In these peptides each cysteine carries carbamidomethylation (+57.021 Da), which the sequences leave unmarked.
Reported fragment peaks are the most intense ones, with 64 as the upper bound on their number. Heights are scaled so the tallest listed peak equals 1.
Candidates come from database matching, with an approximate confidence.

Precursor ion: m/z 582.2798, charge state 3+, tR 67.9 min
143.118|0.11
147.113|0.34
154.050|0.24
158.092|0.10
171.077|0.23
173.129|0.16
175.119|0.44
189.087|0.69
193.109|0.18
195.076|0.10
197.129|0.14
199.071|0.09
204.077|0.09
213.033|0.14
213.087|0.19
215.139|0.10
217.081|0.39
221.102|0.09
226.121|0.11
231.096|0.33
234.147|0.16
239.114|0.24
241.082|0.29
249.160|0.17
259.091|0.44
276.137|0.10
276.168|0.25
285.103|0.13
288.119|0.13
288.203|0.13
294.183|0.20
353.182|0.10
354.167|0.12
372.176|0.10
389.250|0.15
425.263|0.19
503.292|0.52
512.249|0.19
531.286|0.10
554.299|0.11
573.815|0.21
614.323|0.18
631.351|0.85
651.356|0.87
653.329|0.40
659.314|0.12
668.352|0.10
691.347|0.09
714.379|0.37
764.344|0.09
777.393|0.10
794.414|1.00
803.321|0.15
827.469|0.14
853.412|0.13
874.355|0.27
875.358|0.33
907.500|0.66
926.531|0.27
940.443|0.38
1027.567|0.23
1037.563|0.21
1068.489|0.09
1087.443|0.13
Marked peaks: y1-NH3 = 158.092, y1 = 175.119, b2-NH3 = 199.071, y2 = 288.203, y3 = 425.263, b5-H2O = 512.249, y4 = 554.299, y5 = 651.356, b6-H2O = 659.314, y7 = 853.412, y8 = 940.443, y9 = 1068.489
Possible identities:
1. QSSLNFQSSDPEHIR	very high, 99%
Error: -0.0 ppm
Backbone bonds with an ion: 8 of 14
Precursor neutral mass: 1743.818 Da

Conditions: Species of origin: Rattus norvegicus. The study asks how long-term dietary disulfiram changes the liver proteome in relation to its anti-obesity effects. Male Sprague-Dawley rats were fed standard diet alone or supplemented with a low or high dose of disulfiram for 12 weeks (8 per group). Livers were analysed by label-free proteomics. Recorded for this sample: strain: Sprague-Dawley; material: liver; treatment: disulfiram; dose: 100 mg/kg body weight; medium: standard diet; time: 12 weeks. The protease here was trypsin. Instrument and fragmentation method: Q Exactive, HCD.